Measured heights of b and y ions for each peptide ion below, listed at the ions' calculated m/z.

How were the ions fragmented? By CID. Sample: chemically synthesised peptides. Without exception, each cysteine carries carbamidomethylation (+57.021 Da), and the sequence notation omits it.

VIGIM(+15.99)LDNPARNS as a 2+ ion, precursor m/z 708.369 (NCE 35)
mz:213.160; y:4.0; id:b2
mz:220.093; y:2.0; id:y2
mz:270.181; y:7.0; id:b3
mz:376.194; y:14.0; id:y3
mz:383.265; y:7.0; id:b4
mz:443.723; y:1.0; id:y8^2
mz:447.231; y:6.0; id:y4
mz:517.240; y:6.0; id:y9^2
mz:530.301; y:12.0; id:b5
mz:544.284; y:53.0; id:y5
mz:573.782; y:8.0; id:y10^2
mz:598.826; y:67.0; id:b11^2
mz:602.293; y:21.0; id:y11^2
mz:643.385; y:27.0; id:b6
mz:655.848; y:100.0; id:b12^2
mz:658.327; y:37.0; id:y6
mz:758.412; y:18.0; id:b7
mz:773.354; y:30.0; id:y7
mz:872.455; y:26.0; id:b8
mz:886.438; y:28.0; id:y8
mz:969.507; y:7.0; id:b9
mz:1033.473; y:47.0; id:y9
mz:1040.544; y:10.0; id:b10
mz:1146.557; y:5.0; id:y10
mz:1196.646; y:21.0; id:b11
mz:1203.579; y:39.0; id:y11

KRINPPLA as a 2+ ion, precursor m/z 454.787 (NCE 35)
mz:300.192; y:4.0; id:y3
mz:305.195; y:5.0; id:b5^2
mz:353.722; y:18.0; id:b6^2
mz:397.245; y:35.0; id:y4
mz:398.287; y:6.0; id:b3
mz:410.264; y:100.0; id:b7^2
mz:512.330; y:24.0; id:b4
mz:609.383; y:10.0; id:b5
mz:624.372; y:2.0; id:y6
mz:780.473; y:2.0; id:y7

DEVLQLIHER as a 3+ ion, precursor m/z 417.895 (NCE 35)
mz:175.119; y:2.0; id:y1
mz:245.077; y:18.0; id:b2
mz:334.198; y:2.0; id:y5^2
mz:344.145; y:6.0; id:b3
mz:398.227; y:8.0; id:y6^2
mz:441.220; y:1.0; id:y3
mz:454.769; y:56.0; id:y7^2
mz:504.303; y:100.0; id:y8^2

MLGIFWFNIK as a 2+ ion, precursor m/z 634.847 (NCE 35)
mz:245.132; y:15.0; id:b2
mz:260.197; y:1.0; id:y2
mz:302.153; y:18.0; id:b3
mz:374.240; y:5.0; id:y3
mz:415.237; y:19.0; id:b4
mz:427.732; y:1.0; id:y6^2
mz:512.784; y:2.0; id:y8^2
mz:521.308; y:12.0; id:y4
mz:562.306; y:11.0; id:b5
mz:569.326; y:5.0; id:y9^2
mz:707.388; y:27.0; id:y5
mz:748.385; y:7.0; id:b6
mz:854.456; y:100.0; id:y6
mz:895.453; y:4.0; id:b7
mz:967.540; y:7.0; id:y7
mz:1009.496; y:1.0; id:b8
mz:1024.562; y:57.0; id:y8
mz:1122.580; y:5.0; id:b9
mz:1137.646; y:4.0; id:y9

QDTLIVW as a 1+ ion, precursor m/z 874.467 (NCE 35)
mz:345.140; y:3.0; id:b3
mz:458.225; y:10.0; id:b4
mz:571.309; y:48.0; id:b5
mz:631.381; y:2.0; id:y5
mz:670.377; y:100.0; id:b6

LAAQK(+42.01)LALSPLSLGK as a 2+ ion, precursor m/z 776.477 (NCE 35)
mz:256.166; y:1.0; id:b3
mz:317.218; y:5.0; id:y3
mz:369.729; y:3.0; id:b7^2
mz:384.224; y:3.0; id:b4
mz:404.250; y:10.0; id:y4
mz:426.271; y:2.0; id:b8^2
mz:554.330; y:16.0; id:b5
mz:584.869; y:3.0; id:y11^2
mz:614.387; y:52.0; id:y6
mz:648.898; y:12.0; id:y12^2
mz:667.414; y:26.0; id:b6
mz:684.417; y:15.0; id:y13^2
mz:701.419; y:100.0; id:y7
mz:703.424; y:1.0; id:b14^2
mz:719.935; y:3.0; id:y14^2
mz:738.451; y:27.0; id:b7
mz:814.503; y:40.0; id:y8
mz:851.535; y:49.0; id:b8
mz:885.540; y:64.0; id:y9
mz:938.567; y:20.0; id:b9
mz:998.624; y:44.0; id:y10
mz:1148.704; y:7.0; id:b11
mz:1168.730; y:16.0; id:y11
mz:1235.736; y:5.0; id:b12
mz:1296.789; y:1.0; id:y12
mz:1348.820; y:7.0; id:b13
mz:1367.826; y:1.0; id:y13
mz:1405.841; y:3.0; id:b14

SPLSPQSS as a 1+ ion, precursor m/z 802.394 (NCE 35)
mz:298.176; y:2.0; id:b3
mz:321.140; y:2.0; id:y3
mz:385.208; y:7.0; id:b4
mz:418.193; y:100.0; id:y4
mz:482.261; y:1.0; id:b5
mz:505.225; y:33.0; id:y5
mz:610.320; y:16.0; id:b6
mz:618.309; y:2.0; id:y6
mz:697.352; y:20.0; id:b7
mz:715.362; y:4.0; id:y7

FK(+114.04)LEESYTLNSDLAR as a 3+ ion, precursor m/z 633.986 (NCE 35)
mz:246.156; y:5.0; id:y2
mz:338.175; y:14.0; id:y6^2
mz:359.240; y:7.0; id:y3
mz:381.195; y:1.0; id:b5^2
mz:390.214; y:12.0; id:b2
mz:394.717; y:9.0; id:y7^2
mz:424.711; y:2.0; id:b6^2
mz:445.241; y:15.0; id:y8^2
mz:474.267; y:20.0; id:y4
mz:503.298; y:9.0; id:b3
mz:506.243; y:8.0; id:b7^2
mz:526.772; y:12.0; id:y9^2
mz:556.767; y:43.0; id:b8^2
mz:561.299; y:46.0; id:y5
mz:570.288; y:7.0; id:y10^2
mz:613.309; y:73.0; id:b9^2
mz:670.330; y:18.0; id:b10^2
mz:675.342; y:100.0; id:y6
mz:699.331; y:5.0; id:y12^2
mz:713.846; y:27.0; id:b11^2
mz:755.873; y:7.0; id:y13^2
mz:761.383; y:10.0; id:b5
mz:771.360; y:21.0; id:b12^2
mz:788.426; y:26.0; id:y7
mz:827.902; y:8.0; id:b13^2
mz:848.415; y:11.0; id:b6
mz:863.420; y:16.0; id:b14^2
mz:876.942; y:6.0; id:y14^2
mz:889.474; y:13.0; id:y8
mz:1011.478; y:14.0; id:b7
mz:1052.537; y:1.0; id:y9
mz:1112.526; y:11.0; id:b8
mz:1139.569; y:1.0; id:y10
mz:1225.610; y:2.0; id:b9

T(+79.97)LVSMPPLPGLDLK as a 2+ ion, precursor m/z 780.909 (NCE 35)
mz:394.174; y:25.0; id:b3
mz:481.206; y:2.0; id:b4
mz:584.326; y:2.0; id:y11^2
mz:612.246; y:7.0; id:b5
mz:633.860; y:2.0; id:y12^2
mz:642.382; y:15.0; id:y6
mz:919.436; y:3.0; id:b8
mz:949.572; y:100.0; id:y9
mz:1080.612; y:3.0; id:y10
mz:1167.644; y:13.0; id:y11

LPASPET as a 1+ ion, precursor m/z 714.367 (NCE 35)
mz:211.144; y:2.0; id:b2
mz:249.108; y:2.0; id:y2
mz:282.181; y:4.0; id:b3
mz:346.161; y:100.0; id:y3
mz:369.213; y:71.0; id:b4
mz:433.193; y:36.0; id:y4
mz:466.266; y:9.0; id:b5
mz:595.309; y:68.0; id:b6
mz:601.283; y:52.0; id:y6